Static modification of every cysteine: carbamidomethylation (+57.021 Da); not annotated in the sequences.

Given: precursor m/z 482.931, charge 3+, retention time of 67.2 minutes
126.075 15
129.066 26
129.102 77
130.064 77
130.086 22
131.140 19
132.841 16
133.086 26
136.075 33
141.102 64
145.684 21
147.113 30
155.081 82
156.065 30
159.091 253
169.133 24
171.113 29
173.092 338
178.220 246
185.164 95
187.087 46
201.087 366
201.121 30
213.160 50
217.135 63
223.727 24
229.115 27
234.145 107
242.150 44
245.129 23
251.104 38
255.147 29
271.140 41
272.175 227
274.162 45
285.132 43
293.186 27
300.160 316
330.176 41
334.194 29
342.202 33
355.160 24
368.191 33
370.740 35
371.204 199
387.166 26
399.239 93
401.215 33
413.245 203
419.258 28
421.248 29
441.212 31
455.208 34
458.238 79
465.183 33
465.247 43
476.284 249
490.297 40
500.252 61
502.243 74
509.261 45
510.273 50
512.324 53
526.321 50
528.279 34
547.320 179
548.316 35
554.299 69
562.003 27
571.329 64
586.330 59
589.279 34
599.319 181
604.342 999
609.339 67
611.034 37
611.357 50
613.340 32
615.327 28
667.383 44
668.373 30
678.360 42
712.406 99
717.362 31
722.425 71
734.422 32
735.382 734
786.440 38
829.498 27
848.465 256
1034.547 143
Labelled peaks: 129.066: internal GA, 129.102: y1-18, 130.086: y1-17, 147.113: y1, 159.091: Imm-W, 173.092: a2, 185.164: internal VL-28, 201.087: b2, 213.160: internal VL, 234.145: y2, 274.162: y4(2+), 300.160: b3, 330.176: internal K[+114.0429]S, 342.202: internal EVL, 368.191: y6(2+), 371.204: internal GAK[+114.0429], 399.239: internal VLW, 401.215: internal AK[+114.0429]S, 413.245: b4, 458.238: internal GAK[+114.0429]S, 476.284: y3, 502.243: internal MGAK[+114.0429], 509.261: y8-17(2+), 512.324: internal VLWL, 528.279: internal EVLW, 547.320: y4, 586.330: y5-18, 599.319: b5, 604.342: y5, 712.406: b6, 717.362: y6-18, 735.382: y6, 848.465: y7, 1034.547: y8
Likeliest peptide: AEVLWLMGAK[+114.0429]SK
How sure: confident
Close rivals: none close
Organism: Homo sapiens | Residues the ladder does not order: A1-E2

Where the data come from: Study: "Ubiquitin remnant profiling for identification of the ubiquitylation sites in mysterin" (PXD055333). Taxon: Homo sapiens. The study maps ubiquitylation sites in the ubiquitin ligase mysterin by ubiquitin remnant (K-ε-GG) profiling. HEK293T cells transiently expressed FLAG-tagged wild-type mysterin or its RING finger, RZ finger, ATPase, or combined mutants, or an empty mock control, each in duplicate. Sample conditions: strain: HEK293T; material: cells; genotype: mysterin RING finger mutant (H4014N) overexpression; extract: K-ε-GG ubiquitin remnant peptide enrichment. Protease: trypsin. How were the spectra acquired? On Orbitrap Fusion Lumos, using HCD.